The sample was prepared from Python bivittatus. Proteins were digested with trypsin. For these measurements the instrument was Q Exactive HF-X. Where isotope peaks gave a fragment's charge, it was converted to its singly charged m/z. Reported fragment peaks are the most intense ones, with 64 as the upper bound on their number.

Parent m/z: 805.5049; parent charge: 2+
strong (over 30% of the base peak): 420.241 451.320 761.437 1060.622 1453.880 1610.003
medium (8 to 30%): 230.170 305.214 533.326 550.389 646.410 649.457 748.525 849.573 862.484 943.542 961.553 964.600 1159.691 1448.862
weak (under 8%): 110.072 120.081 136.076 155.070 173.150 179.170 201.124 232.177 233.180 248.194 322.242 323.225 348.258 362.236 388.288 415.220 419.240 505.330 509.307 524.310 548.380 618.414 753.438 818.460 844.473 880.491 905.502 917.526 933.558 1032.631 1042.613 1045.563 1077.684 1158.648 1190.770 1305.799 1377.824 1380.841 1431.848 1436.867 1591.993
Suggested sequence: [TMTpro]-DILDTVVVK[TMTpro]
Reliability: confident, 99%
Monoisotopic mass: 1608.9948 Da
Error: +0.3 ppm
Bond coverage: 8 of 8
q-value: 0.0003
Species: Python bivittatus
Precursor neutral mass: 1608.995 Da
Residues the ladder does not order: none
What each peak is: y1 (451.320); y2 (550.389); y3 (649.457); y4 (748.525); y5 (849.573); y6 (964.600); y7 (1077.684); y8 (1190.770); b1 (420.241); b2 (533.326); b3 (646.410); b4 (761.437); b5 (862.484); b6 (961.553); b7 (1060.622); b8 (1159.691); b5-H2O (844.473); b6-H2O (943.542); b7-H2O (1042.613); a2 (505.330); a3 (618.414); a6 (933.558); a7 (1032.631); precursor (1610.003); int. TV (201.124); int. DTVV (415.220); whole tag (305.214)